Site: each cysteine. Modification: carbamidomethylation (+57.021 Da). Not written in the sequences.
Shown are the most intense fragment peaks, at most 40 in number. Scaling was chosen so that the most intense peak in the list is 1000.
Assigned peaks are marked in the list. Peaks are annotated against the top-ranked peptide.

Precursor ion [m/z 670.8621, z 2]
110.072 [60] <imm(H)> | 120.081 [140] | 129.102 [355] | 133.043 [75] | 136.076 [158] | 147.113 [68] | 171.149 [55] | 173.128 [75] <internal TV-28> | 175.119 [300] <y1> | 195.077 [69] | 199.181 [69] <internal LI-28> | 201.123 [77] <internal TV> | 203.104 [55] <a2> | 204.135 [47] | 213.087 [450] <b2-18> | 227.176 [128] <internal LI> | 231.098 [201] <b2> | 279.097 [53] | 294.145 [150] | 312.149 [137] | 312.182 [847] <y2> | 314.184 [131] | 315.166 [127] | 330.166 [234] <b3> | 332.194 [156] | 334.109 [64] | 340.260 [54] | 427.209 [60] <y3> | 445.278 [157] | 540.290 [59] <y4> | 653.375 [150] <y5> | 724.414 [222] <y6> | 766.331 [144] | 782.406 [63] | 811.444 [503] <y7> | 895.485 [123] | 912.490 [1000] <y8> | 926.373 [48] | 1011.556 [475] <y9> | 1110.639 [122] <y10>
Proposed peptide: ETVVTSALIDHR - secure, 99%
Modified residues: none | Molecular formula: C57H97N17O20 | Calculated monoisotopic mass: 1339.7096 Da | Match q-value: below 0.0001 | Protein match: Diphosphomevalonate decarboxylase (MDC, A8WBX7) | Precursor neutral mass: 1339.710 Da

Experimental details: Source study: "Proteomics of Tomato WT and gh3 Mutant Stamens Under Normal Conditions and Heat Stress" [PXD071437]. This one is from Solanum lycopersicum. Proteomes of tomato Micro-Tom wild type and gh3 mutant stamens are compared. Stamens from 10 mm buds were sampled under normal conditions and after 5 days of heat stress. The design tests genotype and heat effects. Proteins were subjected to digestion with trypsin. MS instrument: Q Exactive.